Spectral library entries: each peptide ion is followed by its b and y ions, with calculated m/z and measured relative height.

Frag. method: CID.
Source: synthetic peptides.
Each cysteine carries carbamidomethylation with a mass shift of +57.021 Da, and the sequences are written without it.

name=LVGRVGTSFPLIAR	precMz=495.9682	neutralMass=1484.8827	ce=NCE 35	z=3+
# m/z,I(rel) %,assignment
175.1190,2,y1
180.1237,1,y3^2+
213.1598,10,b2
246.1561,3,y2
263.1790,1,b5^2+
270.1812,1,b3
285.1921,78,y5^2+
291.6897,1,b6^2+
342.2136,3,b7^2+
359.2401,26,y3
385.7296,2,b8^2+
402.2423,2,y7^2+
426.2823,2,b4
452.7662,2,y8^2+
459.2638,50,b9^2+
472.3242,17,y4
481.2769,3,y9^2+
507.7902,3,b10^2+
525.3508,1,b5
530.8111,1,y10^2+
564.3322,5,b11^2+
569.3770,95,y5
582.3722,1,b6
608.8617,1,y11^2+
620.8743,2,b12^2+
637.3724,100,y12^2+
656.3928,1,b13^2+
683.4199,3,b7
686.9066,21,y13^2+
716.4454,6,y6
770.4519,7,b8
803.4774,2,y7
904.5251,1,y8
917.5203,27,b9
961.5466,1,y9
1060.6150,1,y10
1127.6571,1,b11

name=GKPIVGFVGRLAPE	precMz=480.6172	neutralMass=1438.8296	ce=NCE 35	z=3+
# m/z,I(rel) %,assignment
148.0604,1,y1
186.1237,1,b2
245.1132,22,y2
248.1681,1,b5^2+
276.6788,1,b6^2+
283.1765,1,b3
316.1503,1,y3
321.6821,1,y6^2+
350.2130,1,b7^2+
371.2163,1,y7^2+
396.2605,1,b4
399.7473,3,b8^2+
428.2580,1,b9^2+
429.2344,1,y4
444.7505,1,y8^2+
473.2613,1,y9^2+
495.3289,1,b5
506.3085,1,b10^2+
522.7955,1,y10^2+
552.3504,1,b6
562.8506,5,b11^2+
579.3375,1,y11^2+
585.3355,1,y5
598.3691,100,b12^2+
627.8639,1,y12^2+
642.3569,5,y6
646.8955,2,b13^2+
691.9114,1,y13^2+
699.4188,1,b7
741.4254,1,y7
798.4872,1,b8
888.4938,1,y8
945.5153,1,y9
1011.6098,1,b10
1195.7310,1,b12

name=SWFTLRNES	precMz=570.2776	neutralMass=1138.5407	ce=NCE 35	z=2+
# m/z,I(rel) %,assignment
235.0925,2,y2
253.1219,1,y4^2+
274.1186,48,b2
349.1354,5,y3
396.2136,1,b6^2+
421.1870,13,b3
433.7220,6,y7^2+
453.2350,4,b7^2+
505.2365,26,y4
517.7563,100,b8^2+
522.2347,6,b4
526.7616,4,y8^2+
618.3206,16,y5
635.3188,5,b5
719.3682,34,y6
791.4199,16,b6
866.4366,78,y7
905.4628,7,b7
1034.5054,2,b8
1052.5160,1,y8

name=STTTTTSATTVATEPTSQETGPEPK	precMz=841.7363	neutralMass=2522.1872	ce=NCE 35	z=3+
# m/z,I(rel) %,assignment
244.1656,3,y2
264.1448,1,y5^2+
290.1347,3,b3
373.2082,13,y3
379.1900,5,y7^2+
391.1823,9,b4
443.2193,6,y8^2+
470.2609,19,y4
486.7353,3,y9^2+
492.2300,15,b5
527.2824,32,y5
537.2591,7,y10^2+
585.7855,100,y11^2+
593.2777,10,b6
628.3301,22,y6
680.3098,6,b7
736.3492,80,y14^2+
751.3469,8,b8
757.3727,26,y7
785.8834,22,y15^2+
852.3945,5,b9
885.4312,10,y8
922.4496,16,y18^2+
953.4422,7,b10
965.9656,12,y19^2+
972.4633,14,y9
1016.4895,29,y20^2+
1052.5106,39,b11
1067.0133,10,y21^2+
1073.5110,3,y10
1117.5371,21,y22^2+
1168.0610,85,y23^2+
1170.5637,98,y11
1224.5955,5,b13
1299.6063,15,y12
1353.6379,15,b14
1400.6539,9,y13

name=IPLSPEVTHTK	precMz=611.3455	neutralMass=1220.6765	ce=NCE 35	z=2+
# m/z,I(rel) %,assignment
211.1441,8,b2
248.1605,2,y2
293.1714,1,y5^2+
324.2282,5,b3
385.2194,2,y3
406.2191,6,y7^2+
411.2602,13,b4
449.7351,4,y8^2+
486.2671,4,y4
487.7689,1,b9^2+
506.2771,6,y9^2+
508.3130,1,b5
538.2928,6,b10^2+
554.8035,100,y10^2+
585.3355,4,y5
637.3555,2,b6
714.3781,1,y6
736.4240,2,b7
811.4308,45,y7
837.4716,1,b8
898.4629,28,y8
974.5306,5,b9
1011.5469,21,y9
1075.5782,2,b10
1108.5997,3,y10

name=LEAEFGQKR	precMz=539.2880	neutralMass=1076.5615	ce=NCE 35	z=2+
# m/z,I(rel) %,assignment
175.1190,12,y1
243.1339,23,b2
303.2139,8,y2
314.1711,6,b3
318.1848,17,y5^2+
382.7061,6,y6^2+
418.2247,100,y7^2+
431.2725,8,y3
443.2137,7,b4
452.2322,6,b8^2+
482.7460,39,y8^2+
488.2939,37,y4
590.2820,4,b5
635.3624,44,y5
647.3035,3,b6
764.4050,21,y6
775.3621,5,b7
835.4421,68,y7
903.4570,9,b8
964.4847,3,y8

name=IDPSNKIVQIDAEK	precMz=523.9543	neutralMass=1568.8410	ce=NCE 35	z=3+
# m/z,I(rel) %,assignment
174.0999,1,y3^2+
229.1183,10,b2
276.1554,1,y2
288.1554,1,y5^2+
326.1711,1,b3
328.1741,1,b6^2+
347.1925,1,y3
352.1847,1,y6^2+
384.7162,1,b7^2+
401.7189,1,y7^2+
413.2031,1,b4
434.2504,2,b8^2+
458.2609,1,y8^2+
462.2195,1,y4
498.2797,1,b9^2+
527.2460,1,b5
554.8217,1,b10^2+
575.3035,1,y5
579.3299,1,y10^2+
612.3351,1,b11^2+
622.8459,1,y11^2+
647.8537,1,b12^2+
655.3409,1,b6
671.3723,100,y12^2+
703.3621,2,y6
712.3750,1,b13^2+
728.8857,7,y13^2+
768.4250,1,b7
802.4305,1,y7
867.4935,1,b8
915.5146,1,y8
995.5520,1,b9
1043.6095,1,y9
1108.6361,1,b10

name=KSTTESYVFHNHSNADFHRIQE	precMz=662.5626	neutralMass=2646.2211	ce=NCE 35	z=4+
# m/z,I(rel) %,assignment
216.1343,1,b2
228.1259,3,y5^3+
273.1557,1,y4^2+
274.1397,2,b5^2+
276.1190,5,y2
277.1487,4,y6^3+
315.4910,2,y7^3+
317.1819,3,b3
339.1700,3,y8^3+
341.6852,17,y5^2+
377.1844,1,y9^3+
389.2031,4,y3
394.1926,5,b10^3+
399.1874,4,b7^2+
415.2194,42,y6^2+
418.2296,2,b4
432.2069,2,b11^3+
451.8813,4,y11^3+
472.7329,4,y7^2+
489.8956,3,y12^3+
508.2514,5,y8^2+
522.2559,6,b9^2+
535.5820,12,y13^3+
545.3042,25,y4
547.2722,9,b5
565.2729,6,y9^2+
584.6047,14,y14^3+
590.7853,17,b10^2+
606.9396,30,b16^3+
608.7889,27,y10^2+
634.3043,12,b6
647.8068,23,b11^2+
677.3184,11,y11^2+
682.3631,19,y5
700.9927,13,y17^3+
701.6487,13,b18^3+
716.3362,7,b12^2+
734.3398,20,y12^2+
744.0069,9,y18^3+
753.6824,15,b19^3+
759.8522,10,b13^2+
777.6895,23,y19^3+
791.3771,31,b20^3+
797.3676,12,b7
802.8693,24,y13^2+
811.3720,27,y20^3+
829.4315,24,y6
834.0633,75,b21^3+
840.3827,100,y21^3+
852.3923,8,b15^2+
876.4035,20,y14^2+
896.4360,8,b8
909.9057,57,b16^2+
925.9377,8,y15^2+
944.4584,7,y7
983.4399,12,b17^2+
1007.4694,6,y16^2+
1015.4955,5,y8
1043.5044,8,b9
1050.9854,8,y17^2+
1115.5067,6,y18^2+
1129.5385,2,y9
1166.0305,3,y19^2+
1180.5634,1,b10
1186.5620,3,b20^2+
1216.5543,1,y20^2+
1216.5706,1,y10
1250.5913,1,b21^2+
1294.6062,1,b11
1353.6294,1,y11
1431.6652,1,b12
1467.6724,1,y12
1604.7313,1,y13

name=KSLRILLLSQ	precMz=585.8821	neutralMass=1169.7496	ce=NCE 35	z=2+
# m/z,I(rel) %,assignment
216.1343,5,b2
234.1084,51,y2
329.2183,7,b3
347.1925,15,y3
356.2474,3,b6^2+
412.7895,13,b7^2+
460.2766,19,y4
469.3315,42,b8^2+
478.3186,4,y8^2+
485.3195,9,b4
512.8475,40,b9^2+
573.3607,8,y5
598.4035,7,b5
686.4447,2,y6
711.4875,43,b6
824.5717,62,b7
842.5458,3,y7
937.6557,100,b8
955.6299,7,y8
1024.6877,49,b9
1042.6619,32,y9